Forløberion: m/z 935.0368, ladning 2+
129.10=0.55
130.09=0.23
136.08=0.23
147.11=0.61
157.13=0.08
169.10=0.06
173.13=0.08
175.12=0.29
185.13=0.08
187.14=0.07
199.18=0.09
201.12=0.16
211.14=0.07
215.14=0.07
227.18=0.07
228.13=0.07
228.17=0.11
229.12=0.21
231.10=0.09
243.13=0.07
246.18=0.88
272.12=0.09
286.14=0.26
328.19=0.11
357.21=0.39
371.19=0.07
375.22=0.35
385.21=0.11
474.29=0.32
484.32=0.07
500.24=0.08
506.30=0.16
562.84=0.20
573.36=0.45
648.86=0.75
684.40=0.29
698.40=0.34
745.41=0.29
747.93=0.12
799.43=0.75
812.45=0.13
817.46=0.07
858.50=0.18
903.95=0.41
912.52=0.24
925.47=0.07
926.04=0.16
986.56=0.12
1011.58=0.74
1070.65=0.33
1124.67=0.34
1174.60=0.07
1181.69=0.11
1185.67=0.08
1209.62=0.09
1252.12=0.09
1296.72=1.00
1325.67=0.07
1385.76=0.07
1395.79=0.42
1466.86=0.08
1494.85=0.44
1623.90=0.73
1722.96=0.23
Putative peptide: LTLRAEDLVLGDVVEVK
Confidence: firm, 99%
PTMs: none | Calculated monoisotopic mass: 1868.0619 Da | Matched intensity: 85% | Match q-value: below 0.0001 | Order not shown by the fragments: L1-T2, L3-R4, A5-E6
Ion assignments:
y1-H2O	129.10
y1-NH3	130.09
y1	147.11
a2	187.14
int(DL-CO)	201.12
b2	215.14
y2-H2O	228.17
int(DL)	229.12
y2	246.18
int(GDV)	272.12
int(LGD)	286.14
int(DLV)	328.19
y3-H2O	357.21
int(GDVV)	371.19
y3	375.22
int(VLGD)	385.21
y4	474.29
b4	484.32
b9^2	506.30
b10^2	562.84
y5	573.36
b12^2	648.86
b6	684.40
b13^2	698.40
y7	745.41
b14^2	747.93
b7	799.43
b15^2	812.45
y8	858.50
b8	912.52
prec-H2O^2	926.04
b9	1011.58
y10	1070.65
b10	1124.67
b11	1181.69
y11	1185.67
b12	1296.72
y13	1385.76
b13	1395.79
a14	1466.86
b14	1494.85
b15	1623.90
b16	1722.96

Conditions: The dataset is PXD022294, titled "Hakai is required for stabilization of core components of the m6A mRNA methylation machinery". In terms of species, the sample is from Drosophila melanogaster. Sample details: strain: S2R+; material: cells; genotype: control knockdown (lacZ dsRNA). For digestion, trypsin was used. Run on Q Exactive Plus, fragmented with HCD.